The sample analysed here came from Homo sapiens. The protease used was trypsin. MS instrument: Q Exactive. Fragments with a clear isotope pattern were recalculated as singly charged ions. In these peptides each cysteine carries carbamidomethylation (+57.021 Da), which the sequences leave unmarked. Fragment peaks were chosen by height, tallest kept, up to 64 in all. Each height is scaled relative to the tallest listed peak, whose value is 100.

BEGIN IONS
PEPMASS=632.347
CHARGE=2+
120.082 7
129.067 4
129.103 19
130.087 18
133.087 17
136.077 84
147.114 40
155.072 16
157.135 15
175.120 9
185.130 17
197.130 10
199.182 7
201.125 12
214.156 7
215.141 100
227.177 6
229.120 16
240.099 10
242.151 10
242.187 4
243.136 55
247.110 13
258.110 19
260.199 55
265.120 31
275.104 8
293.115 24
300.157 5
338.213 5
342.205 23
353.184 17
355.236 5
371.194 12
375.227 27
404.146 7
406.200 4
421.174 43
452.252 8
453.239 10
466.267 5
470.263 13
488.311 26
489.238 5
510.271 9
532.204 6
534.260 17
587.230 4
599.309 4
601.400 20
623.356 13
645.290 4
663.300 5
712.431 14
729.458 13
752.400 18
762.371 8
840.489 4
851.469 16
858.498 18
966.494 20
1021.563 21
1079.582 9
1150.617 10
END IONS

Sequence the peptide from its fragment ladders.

Neutral precursor mass: 1262.679 Da, from m/z 632.347 at charge 2+.

The y series is read from the C-terminus and starts from water plus a proton (19.018):
y1 147.114: +128.096 = K
y2 260.199: +113.085 = L/I
y3 375.227: +115.028 = D
y4 488.311: +113.084 = L/I
y5 601.400: +113.089 = L/I
y6 729.458: +128.058 = Q
y7 858.498: +129.040 = E
y8 1021.563: +163.065 = Y
y9 1150.617: +129.054 = E
From the final y ion to the whole peptide (MH+): 113.07 = L/I

We read the b series from the N-terminus, starting from a proton (1.007):
b2 243.136: +242.129 = tentatively E + L/I, or K + N, order unknown
b3 406.200: +163.064 = Y
b5 663.300: +257.100 = tentatively A + W, or C(+57.02) + P, or E + Q, order unknown

So the match is LEYEQLLDIK, and its mass works out to 1262.676 Da. Telling L from I takes more than these masses.

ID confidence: 0.99
Matched peaks: 129.103 -> y1-H2O, 130.087 -> y1-NH3, 136.077 -> Imm-Y, 147.114 -> y1, 199.182 -> internal-LL-CO, 201.125 -> internal-LD-CO, 214.156 -> internal-QL-CO, 215.141 -> a2, 227.177 -> internal-LL, 229.120 -> internal-LD, 240.099 -> internal-EQ-H2O, 242.151 -> internal-QL, 242.187 -> y2-H2O, 243.136 -> b2, 258.110 -> internal-EQ, 260.199 -> y2, 265.120 -> internal-EY-CO, 275.104 -> internal-EY-H2O, 293.115 -> internal-EY, 342.205 -> internal-LLD, 353.184 -> internal-EQL-H2O, 355.236 -> internal-QLL, 371.194 -> internal-EQL, 375.227 -> y3, 406.200 -> b3, 421.174 -> internal-YEQ, 470.263 -> internal-QLLD, 488.311 -> y4, 534.260 -> internal-YEQL, 601.400 -> y5, 645.290 -> b5-H2O, 663.300 -> b5, 712.431 -> y6-NH3, 729.458 -> y6, 840.489 -> y7-H2O, 858.498 -> y7, 1021.563 -> y8, 1150.617 -> y9